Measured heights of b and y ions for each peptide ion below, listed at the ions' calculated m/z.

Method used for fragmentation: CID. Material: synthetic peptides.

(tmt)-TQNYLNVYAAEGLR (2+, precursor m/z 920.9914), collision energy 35
288.203 2 y(2)
331.218 20 b(1)
345.224 50 y(3)
439.740 2 y(8)(2+)
459.276 25 b(2)
474.267 9 y(4)
545.304 32 y(5)
573.319 52 b(3)
616.341 30 y(6)
691.857 5 y(12)(2+)
736.383 84 b(4)
779.405 65 y(7)
849.467 67 b(5)
878.473 37 y(8)
963.510 94 b(6)
992.516 79 y(9)
1062.578 100 b(7)
1105.600 78 y(10)
1225.641 51 b(8)
1268.663 51 y(11)
1296.679 41 b(9)
1367.716 27 b(10)
1382.706 49 y(12)
1496.758 49 b(11)
1510.765 42 y(13)
1553.780 11 b(12)
1666.864 23 b(13)

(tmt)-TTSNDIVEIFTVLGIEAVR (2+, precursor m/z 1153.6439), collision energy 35
331.218 2 b(1)
345.224 4 y(3)
432.266 3 b(2)
474.267 6 y(4)
519.298 5 b(3)
552.824 1 y(10)(2+)
587.351 4 y(5)
609.366 1 y(11)(2+)
633.341 8 b(4)
644.373 17 y(6)
673.888 3 y(12)(2+)
723.422 4 y(13)(2+)
748.367 100 b(5)
757.457 24 y(7)
779.964 1 y(14)(2+)
837.477 4 y(15)(2+)
856.525 13 y(8)
861.452 38 b(6)
894.499 3 y(16)(2+)
938.015 2 y(17)(2+)
957.573 23 y(9)
960.520 34 b(7)
988.539 3 y(18)(2+)
1089.562 63 b(8)
1104.641 48 y(10)
1202.647 30 b(9)
1217.725 33 y(11)
1346.768 43 y(12)
1349.715 16 b(10)
1445.836 40 y(13)
1450.763 7 b(11)
1549.831 6 b(12)
1558.920 77 y(14)
1662.915 11 b(13)
1673.947 11 y(15)
1719.937 5 b(14)
1787.990 7 y(16)
1833.021 6 b(15)
1875.022 6 y(17)
1962.063 4 b(16)
1976.070 12 y(18)

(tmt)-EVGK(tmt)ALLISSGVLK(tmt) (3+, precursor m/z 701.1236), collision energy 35
359.213 7 b(1)
376.276 28 y(1)
436.784 7 b(4)(2+)
458.281 8 b(2)
472.302 12 b(5)(2+)
489.360 26 y(2)
515.303 10 b(3)
528.845 56 b(6)(2+)
585.387 100 b(7)(2+)
588.428 10 y(3)
615.405 4 y(10)(2+)
641.929 90 b(8)(2+)
645.450 30 y(4)
685.445 30 b(9)(2+)
728.961 17 b(10)(2+)
732.482 21 y(5)
757.471 28 b(11)(2+)
794.034 2 y(11)(2+)
807.006 43 b(12)(2+)
819.514 48 y(6)
822.545 12 y(12)(2+)
863.548 31 b(13)(2+)
872.079 17 y(13)(2+)
872.561 6 b(4)
932.598 21 y(7)
943.598 1 b(5)
1045.682 10 y(8)
1056.682 1 b(6)
1158.766 3 y(9)
1169.766 2 b(7)
1229.803 2 y(10)
1282.850 3 b(8)

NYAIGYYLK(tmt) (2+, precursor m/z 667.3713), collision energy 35
278.114 19 b(2)
349.151 54 b(3)
376.276 73 y(1)
462.235 25 b(4)
489.360 49 y(2)
493.300 6 y(6)(2+)
519.256 11 b(5)
528.818 13 y(7)(2+)
610.350 6 y(8)(2+)
652.423 79 y(3)
682.320 14 b(6)
815.486 24 y(4)
845.383 21 b(7)
872.508 100 y(5)
958.467 32 b(8)
985.592 32 y(6)
1056.629 11 y(7)

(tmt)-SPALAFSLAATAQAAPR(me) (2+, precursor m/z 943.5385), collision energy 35
286.187 7 y(2)
317.202 37 b(1)
357.224 5 y(3)
400.225 2 y(8)(2+)
414.255 3 b(2)
428.262 7 y(4)
485.292 37 b(3)
535.801 2 y(11)(2+)
556.320 11 y(5)
598.376 77 b(4)
627.357 16 y(6)
644.854 2 y(13)(2+)
669.413 87 b(5)
701.396 2 y(14)(2+)
728.405 42 y(7)
736.915 2 y(15)(2+)
785.441 8 y(16)(2+)
799.442 59 y(8)
816.482 56 b(6)
870.479 90 y(9)
903.514 45 b(7)
983.563 41 y(10)
1016.598 25 b(8)
1070.595 85 y(11)
1087.635 49 b(9)
1158.672 33 b(10)
1217.664 94 y(12)
1259.720 12 b(11)
1288.701 83 y(13)
1330.757 3 b(12)
1401.785 16 y(14)
1458.815 11 b(13)
1472.822 5 y(15)
1529.853 11 b(14)
1569.875 100 y(16)
1600.890 20 b(15)
1697.942 3 b(16)